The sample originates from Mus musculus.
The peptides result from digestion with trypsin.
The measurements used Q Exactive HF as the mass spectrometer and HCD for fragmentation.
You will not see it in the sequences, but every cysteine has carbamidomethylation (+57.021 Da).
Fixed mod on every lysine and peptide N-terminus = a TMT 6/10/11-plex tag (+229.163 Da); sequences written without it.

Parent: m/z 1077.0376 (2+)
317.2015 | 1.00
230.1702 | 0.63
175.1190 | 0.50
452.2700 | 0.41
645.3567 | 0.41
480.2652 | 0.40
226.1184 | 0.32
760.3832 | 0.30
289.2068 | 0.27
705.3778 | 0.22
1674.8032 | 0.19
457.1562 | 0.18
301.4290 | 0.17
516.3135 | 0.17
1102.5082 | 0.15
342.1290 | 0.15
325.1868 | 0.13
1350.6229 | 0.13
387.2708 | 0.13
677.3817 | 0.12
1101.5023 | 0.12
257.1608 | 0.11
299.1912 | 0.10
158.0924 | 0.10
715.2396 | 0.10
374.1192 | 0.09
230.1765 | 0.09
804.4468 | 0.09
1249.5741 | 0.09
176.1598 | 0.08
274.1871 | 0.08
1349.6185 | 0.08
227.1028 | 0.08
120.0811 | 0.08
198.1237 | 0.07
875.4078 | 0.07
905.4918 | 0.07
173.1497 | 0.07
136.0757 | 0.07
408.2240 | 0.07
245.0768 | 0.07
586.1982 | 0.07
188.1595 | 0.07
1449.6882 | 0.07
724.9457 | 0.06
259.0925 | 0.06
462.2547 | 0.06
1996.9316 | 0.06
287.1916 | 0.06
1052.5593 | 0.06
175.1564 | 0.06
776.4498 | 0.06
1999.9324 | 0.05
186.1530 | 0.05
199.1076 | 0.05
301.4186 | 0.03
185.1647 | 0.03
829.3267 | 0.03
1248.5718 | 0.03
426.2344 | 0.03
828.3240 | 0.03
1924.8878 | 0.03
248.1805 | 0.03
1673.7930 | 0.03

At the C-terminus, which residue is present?
R (arginine).

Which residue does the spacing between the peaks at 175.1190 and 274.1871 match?
Observed 99.0681, residue mass 99.0684, matched to valine (V).

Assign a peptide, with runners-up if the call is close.
SYPQVTFPEDDEEIVR, probability 0.99

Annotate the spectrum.
* 120.08 = immonium F
* 136.08 = immonium Y
* 158.09 = y1-NH3
* 175.12 = y1
* 198.12 = internal-PQ-CO
* 199.11 = internal-PE-CO
* 226.12 = internal-PQ
* 227.10 = internal-PE
* 230.17 = whole tag
* 245.08 = internal-ED
* 257.16 = y2-NH3
* 259.09 = internal-EE
* 274.19 = y2
* 289.21 = a1
* 317.20 = b1
* 325.19 = internal-PQV
* 342.13 = internal-PED
* 374.12 = internal-DEE
* 387.27 = y3
* 426.23 = internal-PQVT
* 452.27 = a2
* 457.16 = internal-PEDD
* 462.25 = b2-H2O
* 480.27 = b2
* 516.31 = y4
* 586.20 = internal-PEDDE
* 645.36 = y5
* 677.38 = a4
* 705.38 = b4
* 715.24 = internal-PEDDEE
* 760.38 = y6
* 776.45 = a5
* 804.45 = b5
* 875.41 = y7
* 905.49 = b6
* 1052.56 = b7
* 1101.50 = y9
* 1102.51 = y9 13C
* 1248.57 = y10
* 1349.62 = y11
* 1673.79 = y14

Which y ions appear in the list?
y1, y2, y3, y4, y5, y6, y7, y9, y10, y11 and y14.

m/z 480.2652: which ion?
The peak at m/z 480.2652 is b2: the first 2 residues (SY), charge 1+.

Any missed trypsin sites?
No, none.